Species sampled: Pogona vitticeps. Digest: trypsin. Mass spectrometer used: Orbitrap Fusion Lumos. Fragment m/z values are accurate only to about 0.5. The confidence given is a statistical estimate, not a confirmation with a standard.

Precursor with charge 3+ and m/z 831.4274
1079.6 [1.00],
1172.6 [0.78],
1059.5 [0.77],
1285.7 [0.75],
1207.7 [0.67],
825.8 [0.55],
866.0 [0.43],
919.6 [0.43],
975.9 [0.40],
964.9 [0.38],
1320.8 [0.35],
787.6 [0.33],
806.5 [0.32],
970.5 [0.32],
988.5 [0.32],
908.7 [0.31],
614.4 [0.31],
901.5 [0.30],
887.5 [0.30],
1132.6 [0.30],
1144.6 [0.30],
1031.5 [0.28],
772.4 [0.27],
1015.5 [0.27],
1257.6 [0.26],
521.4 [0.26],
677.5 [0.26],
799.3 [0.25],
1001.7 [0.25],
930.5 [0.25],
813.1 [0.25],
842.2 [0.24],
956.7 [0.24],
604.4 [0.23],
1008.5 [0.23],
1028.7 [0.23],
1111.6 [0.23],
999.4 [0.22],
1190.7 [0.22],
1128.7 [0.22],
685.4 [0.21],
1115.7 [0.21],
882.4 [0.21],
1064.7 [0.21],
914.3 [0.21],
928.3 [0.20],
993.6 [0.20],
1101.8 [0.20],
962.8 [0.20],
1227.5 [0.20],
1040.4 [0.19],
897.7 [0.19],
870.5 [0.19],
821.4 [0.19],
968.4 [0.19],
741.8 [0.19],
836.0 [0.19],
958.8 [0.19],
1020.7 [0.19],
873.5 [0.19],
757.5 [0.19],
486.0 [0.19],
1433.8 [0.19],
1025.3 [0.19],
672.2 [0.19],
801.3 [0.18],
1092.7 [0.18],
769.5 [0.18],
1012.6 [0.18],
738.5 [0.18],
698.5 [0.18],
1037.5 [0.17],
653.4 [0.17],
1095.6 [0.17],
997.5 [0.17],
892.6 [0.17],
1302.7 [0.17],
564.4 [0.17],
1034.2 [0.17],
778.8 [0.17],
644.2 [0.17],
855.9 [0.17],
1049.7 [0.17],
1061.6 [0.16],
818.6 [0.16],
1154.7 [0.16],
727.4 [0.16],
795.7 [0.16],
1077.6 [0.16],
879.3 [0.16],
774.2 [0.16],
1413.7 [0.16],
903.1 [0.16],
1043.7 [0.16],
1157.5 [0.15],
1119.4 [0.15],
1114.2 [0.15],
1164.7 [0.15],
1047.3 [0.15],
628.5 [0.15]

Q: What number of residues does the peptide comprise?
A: Number of residues: 24.

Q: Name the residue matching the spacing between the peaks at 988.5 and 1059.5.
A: The gap equals 71.0 and corresponds to alanine (A), which has a residue mass of 71.0.

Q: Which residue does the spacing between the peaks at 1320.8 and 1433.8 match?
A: The difference is 113.0, which corresponds to leucine or isoleucine (L/I), residue mass 113.1.

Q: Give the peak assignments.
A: 564.4 y6 | 677.5 y7 | 806.5 y8 | 919.6 y9 | 1079.6 y10 | 1207.7 y11 | 1320.8 y12 | 1433.8 y13 | 997.5 y19(2+) | 614.4 b6 | 685.4 b7 | 772.4 b8 | 901.5 b9 | 988.5 b10 | 1059.5 b11 | 1172.6 b12 | 1285.7 b13 | 1413.7 b14 | 787.6 b15(2+) | 908.7 b17(2+) | 964.9 b18(2+) | 1008.5 b19(2+) | 970.5 b10-18 | 1061.6 y21(2+) or y10-18 | 825.8 parent-18(3+)

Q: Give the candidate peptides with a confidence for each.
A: RDVAGDASESALLKC[Carbamidomethyl]IELSSGSVK
Confidence in the match: 99%

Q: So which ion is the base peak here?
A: The ion at m/z 1079.6 is y10, corresponding to the last 10 residues (CIELSSGSVK), charge 1+.

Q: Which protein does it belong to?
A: Sodium/potassium-transporting ATPase subunit alpha (ATP1A3, A0ABM5ETC5), residues 449 to 472.

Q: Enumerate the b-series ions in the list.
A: b6, b7, b8, b9, b10, b11, b12, b13, b14, b15, b17, b18 and b19.

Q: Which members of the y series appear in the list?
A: y6, y7, y8, y9, y10, y11, y12, y13 and y19.